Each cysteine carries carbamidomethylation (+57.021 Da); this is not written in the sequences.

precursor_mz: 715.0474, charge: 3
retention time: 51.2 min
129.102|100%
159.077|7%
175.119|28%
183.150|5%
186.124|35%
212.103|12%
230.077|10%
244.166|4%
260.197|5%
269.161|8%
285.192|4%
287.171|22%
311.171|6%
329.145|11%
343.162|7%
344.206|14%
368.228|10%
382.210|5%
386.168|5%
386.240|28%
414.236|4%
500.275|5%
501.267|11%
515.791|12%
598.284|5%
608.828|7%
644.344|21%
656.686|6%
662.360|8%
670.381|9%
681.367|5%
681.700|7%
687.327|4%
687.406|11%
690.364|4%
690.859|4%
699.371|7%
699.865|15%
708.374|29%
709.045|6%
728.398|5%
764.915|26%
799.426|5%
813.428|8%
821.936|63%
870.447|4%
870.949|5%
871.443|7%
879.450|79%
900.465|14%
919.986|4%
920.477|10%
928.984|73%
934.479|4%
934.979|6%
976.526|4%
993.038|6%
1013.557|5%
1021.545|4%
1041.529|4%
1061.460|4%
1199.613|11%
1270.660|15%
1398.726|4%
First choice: TGKVDNIQAGELTEGIWRR
How sure: secure, 99%
Modified residues: none; Molecular formula: C92H151N29O30; Theoretical neutral mass: 2142.1182 Da; Share of listed intensity explained: 79%; Cleavages seen: 12 of 18; Source protein: FACT complex subunit SSRP1 (SSRP1, Q08945); Location: 37-55; Protein's organism: Homo sapiens; Observed mass: 2142.120 Da; Residues the ladder does not order: G10-E11, L12-E14, G15-R18
Fragment matches:
129.102|100% unassigned
159.077|7% b2
175.119|28% y1
183.150|5% unassigned
186.124|35% int(GK)
212.103|12% unassigned
230.077|10% int(DN)
244.166|4% unassigned
260.197|5% unassigned
269.161|8% b3-H2O
285.192|4% int(GKV)
287.171|22% b3
311.171|6% unassigned
329.145|11% int(VDN)
343.162|7% int(DNI)
344.206|14% y5++
368.228|10% b4-H2O
382.210|5% unassigned
386.168|5% int(QAGE)
386.240|28% b4
414.236|4% unassigned
500.275|5% y3-NH3
501.267|11% b5
515.791|12% y8++
598.284|5% b6-NH3
608.828|7% y10++
644.344|21% y11++
656.686|6% unassigned
662.360|8% y17+++
670.381|9% y5-NH3
681.367|5% y18+++
681.700|7% y18+++ M+1
687.327|4% unassigned
687.406|11% y5
690.364|4% unassigned
690.859|4% unassigned
699.371|7% y12-H2O++
699.865|15% y12-NH3++
708.374|29% y12++
709.045|6% precursor-H2O+++
728.398|5% b7
764.915|26% y13++
799.426|5% y6-NH3
813.428|8% y14-NH3++
821.936|63% y14++
870.447|4% y15-H2O++
870.949|5% y15-H2O++ M+1
871.443|7% y15-H2O++ M+2
879.450|79% y15++
900.465|14% y7-NH3
919.986|4% y16-H2O++
920.477|10% y16-NH3++
928.984|73% y16++
934.479|4% unassigned
934.979|6% unassigned
976.526|4% unassigned
993.038|6% y17++
1013.557|5% y8-NH3
1021.545|4% y18++
1041.529|4% unassigned
1061.460|4% unassigned
1199.613|11% y10-NH3
1270.660|15% y11-NH3
1398.726|4% unassigned

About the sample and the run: The sample under study is from Homo sapiens. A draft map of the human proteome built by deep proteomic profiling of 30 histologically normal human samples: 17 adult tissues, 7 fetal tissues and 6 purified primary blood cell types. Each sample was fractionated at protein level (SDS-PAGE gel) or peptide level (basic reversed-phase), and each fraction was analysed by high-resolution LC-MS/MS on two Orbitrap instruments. Experimental condition: clinical group: histologically normal; time: fetal; material: ovary; extract: basic reversed-phase peptide fractionation; method: basic reversed-phase fractionation, LTQ Orbitrap Elite; fraction: 12. The peptides result from digestion with trypsin. Fragmentation by HCD.